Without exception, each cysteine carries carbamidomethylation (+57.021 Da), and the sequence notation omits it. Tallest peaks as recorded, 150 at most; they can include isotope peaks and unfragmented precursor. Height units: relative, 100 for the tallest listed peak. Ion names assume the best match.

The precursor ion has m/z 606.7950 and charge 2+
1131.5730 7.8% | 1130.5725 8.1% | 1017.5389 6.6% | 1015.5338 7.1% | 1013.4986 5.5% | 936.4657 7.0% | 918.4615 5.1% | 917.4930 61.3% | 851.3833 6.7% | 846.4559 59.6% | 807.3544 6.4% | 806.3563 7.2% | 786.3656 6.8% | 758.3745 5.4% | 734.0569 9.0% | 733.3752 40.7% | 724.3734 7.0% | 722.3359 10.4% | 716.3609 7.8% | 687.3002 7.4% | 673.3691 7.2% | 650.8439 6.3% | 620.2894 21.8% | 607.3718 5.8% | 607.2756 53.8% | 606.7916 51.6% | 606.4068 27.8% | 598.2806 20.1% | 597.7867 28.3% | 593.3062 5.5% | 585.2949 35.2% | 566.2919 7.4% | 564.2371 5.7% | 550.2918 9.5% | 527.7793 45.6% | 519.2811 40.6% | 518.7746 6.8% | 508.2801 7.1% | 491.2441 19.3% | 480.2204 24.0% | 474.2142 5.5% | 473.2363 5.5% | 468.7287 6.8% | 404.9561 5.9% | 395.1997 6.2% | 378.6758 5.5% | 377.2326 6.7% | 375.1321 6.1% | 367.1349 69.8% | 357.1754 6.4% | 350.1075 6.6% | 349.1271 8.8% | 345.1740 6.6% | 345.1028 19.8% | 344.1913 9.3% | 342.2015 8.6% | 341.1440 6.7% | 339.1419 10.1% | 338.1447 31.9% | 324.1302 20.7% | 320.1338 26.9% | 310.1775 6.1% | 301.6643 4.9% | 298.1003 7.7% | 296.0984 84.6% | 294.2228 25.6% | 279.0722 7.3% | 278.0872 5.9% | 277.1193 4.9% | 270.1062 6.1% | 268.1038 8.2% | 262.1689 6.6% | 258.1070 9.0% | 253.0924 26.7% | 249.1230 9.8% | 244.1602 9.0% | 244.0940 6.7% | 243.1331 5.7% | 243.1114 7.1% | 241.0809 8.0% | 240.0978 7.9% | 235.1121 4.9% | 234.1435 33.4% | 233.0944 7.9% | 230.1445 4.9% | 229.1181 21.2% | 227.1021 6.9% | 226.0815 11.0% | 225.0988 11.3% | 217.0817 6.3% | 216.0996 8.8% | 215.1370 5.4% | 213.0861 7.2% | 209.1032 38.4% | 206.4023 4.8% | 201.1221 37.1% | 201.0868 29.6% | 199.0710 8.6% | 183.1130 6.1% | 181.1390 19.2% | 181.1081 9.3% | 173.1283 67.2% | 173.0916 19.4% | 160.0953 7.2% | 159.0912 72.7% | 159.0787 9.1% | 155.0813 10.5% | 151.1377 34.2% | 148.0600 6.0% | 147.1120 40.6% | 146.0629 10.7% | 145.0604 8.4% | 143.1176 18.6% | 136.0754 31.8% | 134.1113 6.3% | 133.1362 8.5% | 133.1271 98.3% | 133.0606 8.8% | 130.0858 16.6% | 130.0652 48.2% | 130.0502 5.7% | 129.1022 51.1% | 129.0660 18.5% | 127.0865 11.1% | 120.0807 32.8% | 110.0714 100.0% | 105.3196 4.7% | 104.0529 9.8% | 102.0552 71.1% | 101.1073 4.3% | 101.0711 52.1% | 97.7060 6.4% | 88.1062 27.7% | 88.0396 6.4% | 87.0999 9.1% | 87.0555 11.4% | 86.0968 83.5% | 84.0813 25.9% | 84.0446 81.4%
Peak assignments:
147.11 → y(1)
234.14 → y(2)
491.24 → y(4)
620.29 → y(5)
733.38 → y(6)
846.46 → y(7)
917.49 → y(8)
527.78 → y(9)++
296.10 → b(2)
367.13 → b(3)
480.22 → b(4)
593.31 → b(5)
722.34 → b(6)
851.38 → b(7)
129.10 → y(1)-H2O
130.09 → y(1)-NH3
344.19 → y(3)-H2O
345.17 → y(3)-NH3
473.24 → y(4)-H2O
474.21 → y(4)-NH3
518.77 → y(9)-H2O++
278.09 → b(2)-H2O
349.13 → b(3)-H2O
268.10 → a(2)
339.14 → a(3)
597.79 → precursor-H2O++
598.28 → precursor-NH3++
606.79 → precursor++
84.04 → Imm-E-H2O
84.08 → Imm-K-NH3
86.10 → Imm-L/I
88.04 → Imm-D
101.07 → Imm-Q
101.11 → Imm-K
102.06 → Imm-E
110.07 → Imm-H
87.10 → Imm-L/I iso1
Possible sequences:
1. (+43.01)-DHALLEEQSK (prob. 0.99)
Mods: carbamylation on the N-terminus | Monoisotopic mass: 1211.5782 Da | Precursor error: -2.3 ppm | Explained intensity: 45% | Backbone bonds with an ion: 9 of 9 | Protein: Alpha-actinin-4 (ACTN4, O43707) | Residues: 634-643 | Organism: Homo sapiens

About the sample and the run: The biological source of the sample is Homo sapiens. Dynamic SILAC proteomics measured protein degradation rates in quiescent human primary fibroblasts that were wild type, ATG5 knockout or ATG7 knockout. Cells were labeled with heavy arginine and lysine for 0 to 6 days to compare basal autophagic flux between genotypes. Conditions of this sample: strain: HCA2-hTert; material: primary fibroblasts; genotype: wild type; treatment: heavy SILAC labeling (13C6 Arg, 13C6 Lys); time: 4 days of labeling; medium: SILAC MEM with 15% dialyzed FBS; setting: confluent quiescent culture; fraction: 2. Digestion of the proteins employed trypsin. Fragmentation mode: HCD.